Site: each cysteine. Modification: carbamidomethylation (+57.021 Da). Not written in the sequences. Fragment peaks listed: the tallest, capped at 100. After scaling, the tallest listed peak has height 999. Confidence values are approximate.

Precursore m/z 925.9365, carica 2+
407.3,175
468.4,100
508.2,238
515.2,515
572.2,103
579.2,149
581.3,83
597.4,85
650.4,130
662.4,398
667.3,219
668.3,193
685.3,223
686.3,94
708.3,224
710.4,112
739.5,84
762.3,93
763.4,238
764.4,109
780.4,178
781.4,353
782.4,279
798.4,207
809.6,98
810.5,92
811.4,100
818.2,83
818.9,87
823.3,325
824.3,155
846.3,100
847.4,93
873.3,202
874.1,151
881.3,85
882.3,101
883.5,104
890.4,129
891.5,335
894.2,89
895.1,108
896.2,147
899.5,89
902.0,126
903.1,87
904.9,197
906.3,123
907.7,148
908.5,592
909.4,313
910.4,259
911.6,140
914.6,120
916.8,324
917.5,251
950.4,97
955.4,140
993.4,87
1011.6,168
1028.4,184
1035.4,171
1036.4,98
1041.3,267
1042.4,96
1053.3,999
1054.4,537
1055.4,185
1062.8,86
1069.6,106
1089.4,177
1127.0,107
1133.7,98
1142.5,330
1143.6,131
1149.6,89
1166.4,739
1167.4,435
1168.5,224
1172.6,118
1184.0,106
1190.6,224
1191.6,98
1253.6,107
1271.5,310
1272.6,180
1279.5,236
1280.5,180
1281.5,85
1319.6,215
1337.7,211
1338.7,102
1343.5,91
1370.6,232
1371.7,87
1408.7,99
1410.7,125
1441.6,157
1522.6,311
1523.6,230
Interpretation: NTIDQLLETDEATMEK
Match confidence: confident
Next best: none in contention
Theoretical neutral mass: 1849.8615 Da | Intensity explained: 36% | Cleavages seen: 8 of 15 | Stretches of unproven order: N1-I3, D4-Q5, E8-T9, T13-K16
Marked peaks:
  508.2 y4
  572.2 b5
  579.2 y5
  667.3 b6-H2O
  685.3 b6
  686.3 b6 isotope
  708.3 y6
  780.4 b7-H2O
  781.4 b7-NH3
  798.4 b7
  823.3 y7
  824.3 y7 isotope
  906.3 y8-H2O
  916.8 prec-H2O 2+
  1028.4 b9
  1053.3 y9
  1054.4 y9 isotope
  1166.4 y10
  1167.4 y10 isotope
  1279.5 y11
  1280.5 y11 isotope
  1343.5 b12
  1522.6 y13
  1523.6 y13 isotope

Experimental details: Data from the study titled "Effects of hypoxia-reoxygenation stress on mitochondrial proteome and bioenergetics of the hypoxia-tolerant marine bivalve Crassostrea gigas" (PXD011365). The sample was obtained from Magallana gigas. Experimental condition: material: gill mitochondria; extract: phosphoprotein-enriched mitochondrial proteins. Digestion of the proteins employed trypsin. Fragments were measured at unit resolution, so match them within 0.5 m/z.